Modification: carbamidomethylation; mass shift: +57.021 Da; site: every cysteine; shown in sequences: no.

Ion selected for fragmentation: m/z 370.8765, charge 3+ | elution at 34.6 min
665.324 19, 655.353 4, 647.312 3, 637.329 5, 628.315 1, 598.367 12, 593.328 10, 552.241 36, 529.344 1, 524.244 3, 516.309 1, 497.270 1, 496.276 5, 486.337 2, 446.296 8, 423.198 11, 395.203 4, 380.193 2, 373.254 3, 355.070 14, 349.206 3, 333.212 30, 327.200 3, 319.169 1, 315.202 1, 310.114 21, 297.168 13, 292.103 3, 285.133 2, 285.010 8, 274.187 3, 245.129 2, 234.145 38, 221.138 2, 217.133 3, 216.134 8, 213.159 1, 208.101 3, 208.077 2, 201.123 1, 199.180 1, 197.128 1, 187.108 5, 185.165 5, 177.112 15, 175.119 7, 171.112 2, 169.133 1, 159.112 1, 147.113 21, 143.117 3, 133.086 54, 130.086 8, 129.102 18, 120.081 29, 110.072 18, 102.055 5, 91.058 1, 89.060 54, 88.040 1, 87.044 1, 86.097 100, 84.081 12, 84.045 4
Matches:
#1 DGHIELIVSK [confident]
Elemental formula: C49H83N13O16 | Calculated mass: 1109.6081 Da | Bonds covered: 7 of 9 | Species: Amycolatopsis mediterranei | Precursor neutral mass: 1109.608 Da
Fragment matches: 147.113 (y1 +K), 234.145 (y2 +S), 333.212 (y3 +V), 446.296 (y4 +I), 310.114 (b3 +DGH), 423.198 (b4 +I), 552.241 (b5 +E), 665.324 (b6 +L), 129.102 (y1-H2O), 130.086 (y1-NH3), 216.134 (y2-H2O), 315.202 (y3-H2O), 292.103 (b3-H2O), 647.312 (b6-H2O), 88.040 (a1), 395.203 (a4), 524.244 (a5), 637.329 (a6), 159.112 (int VS-CO), 185.165 (int IV-CO), 187.108 (int VS), 213.159 (int IV), 380.193 (int HIE), 84.045 (Imm-E-H2O), 84.081 (Imm-K-NH3), 86.097 (Imm-L/I), 102.055 (Imm-E), 110.072 (Imm-H)

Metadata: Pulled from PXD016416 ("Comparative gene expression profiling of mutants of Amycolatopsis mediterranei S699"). Organism: Amycolatopsis mediterranei S699. The sample: material: cells. The proteins had been digested by trypsin. MS used: Q Exactive.